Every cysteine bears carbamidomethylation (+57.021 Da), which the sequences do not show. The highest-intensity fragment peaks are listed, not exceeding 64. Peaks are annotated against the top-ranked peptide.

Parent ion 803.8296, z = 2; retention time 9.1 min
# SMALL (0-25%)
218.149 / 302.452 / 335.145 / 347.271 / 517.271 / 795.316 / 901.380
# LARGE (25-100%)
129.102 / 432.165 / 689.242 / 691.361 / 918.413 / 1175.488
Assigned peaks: 129.10 (y1-H2O), 218.15 (y2), 432.17 (b3), 517.27 (y5), 689.24 (b5), 795.32 (precursor-NH3++), 901.38 (y9-NH3), 918.41 (y9), 1175.49 (y11)
Suggested sequence: CRDPCPGSCGQNAK
Confidence: fairly confident
Modifications: only the fixed ones; Formula: C60H99N23O23S3; Calculated monoisotopic mass: 1605.6446 Da; Share of listed intensity explained: 76%; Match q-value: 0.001; Source protein: Dumpy (A0A7M7QVF9); Residues whose order the peaks leave open: C1-D3, P4-C5, P6-C9, G10-N12, A13-K14

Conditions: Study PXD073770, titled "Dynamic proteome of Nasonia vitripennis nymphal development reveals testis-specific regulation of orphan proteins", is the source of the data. Sample species: Nasonia vitripennis. Cleaved with trypsin. Measured on Q Exactive HF.